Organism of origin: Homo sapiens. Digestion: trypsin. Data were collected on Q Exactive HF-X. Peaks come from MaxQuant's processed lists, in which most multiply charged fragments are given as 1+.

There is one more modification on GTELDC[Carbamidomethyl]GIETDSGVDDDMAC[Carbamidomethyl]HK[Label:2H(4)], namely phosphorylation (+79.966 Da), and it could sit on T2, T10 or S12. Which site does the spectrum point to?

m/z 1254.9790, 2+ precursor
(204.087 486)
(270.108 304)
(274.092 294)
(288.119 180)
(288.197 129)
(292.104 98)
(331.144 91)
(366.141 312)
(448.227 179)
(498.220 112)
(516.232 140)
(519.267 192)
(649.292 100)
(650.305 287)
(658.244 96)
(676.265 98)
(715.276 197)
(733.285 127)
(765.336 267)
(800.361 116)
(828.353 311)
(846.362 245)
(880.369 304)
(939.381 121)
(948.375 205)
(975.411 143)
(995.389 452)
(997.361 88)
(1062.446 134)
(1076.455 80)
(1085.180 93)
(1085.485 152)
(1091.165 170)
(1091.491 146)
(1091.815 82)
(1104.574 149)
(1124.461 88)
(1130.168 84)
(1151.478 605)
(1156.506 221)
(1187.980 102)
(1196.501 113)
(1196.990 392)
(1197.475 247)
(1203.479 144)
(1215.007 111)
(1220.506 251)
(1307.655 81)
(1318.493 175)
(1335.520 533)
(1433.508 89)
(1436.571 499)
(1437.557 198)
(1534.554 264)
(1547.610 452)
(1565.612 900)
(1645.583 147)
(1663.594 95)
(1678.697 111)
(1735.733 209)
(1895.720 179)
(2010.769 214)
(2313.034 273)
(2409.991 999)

y_11+ at 1318.493 and y_12+ at 1433.508 will fit S12 but will not fit T10. Ion evidence (b_3+ at 288.119, b_8+ at 846.362 and y_13+ at 1534.554) fits S12, not T2. Assigned site S12: GTELDC[Carbamidomethyl]GIETDS[Phospho]GVDDDMAC[Carbamidomethyl]HK[Label:2H(4)].

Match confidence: secure
Ion assignments: 270.108 is b_3-H2O+; 288.119 is b_3+; 288.197 is y_2+; 331.144 is internal C[Carbamidomethyl]GI; 448.227 is y_3+; 498.220 is b_5-H2O+; 516.232 is b_5+; 519.267 is y_4+; 650.305 is y_5+; 658.244 is b_6-H2O+; 676.265 is b_6+; 715.276 is b_7-H2O+; 733.285 is b_7+; 765.336 is y_6+; 828.353 is b_8-H2O+; 846.362 is b_8+; 880.369 is y_7+; 948.375 is y_17-H3PO4++; 975.411 is b_9+; 995.389 is y_8+; 997.361 is y_17++; 1062.446 is y_19-H3PO4++; 1076.455 is b_10+; 1151.478 is y_10+; 1220.506 is y_11-H3PO4+; 1318.493 is y_11+; 1335.520 is y_12-H3PO4+; 1433.508 is y_12+; 1436.571 is y_13-H3PO4+; 1534.554 is y_13+; 1565.612 is y_14-H3PO4+; 1645.583 is y_14-H2O+; 1663.594 is y_14+; 1678.697 is y_15-H3PO4+; 1735.733 is y_16-H3PO4+; 2010.769 is y_18-H3PO4+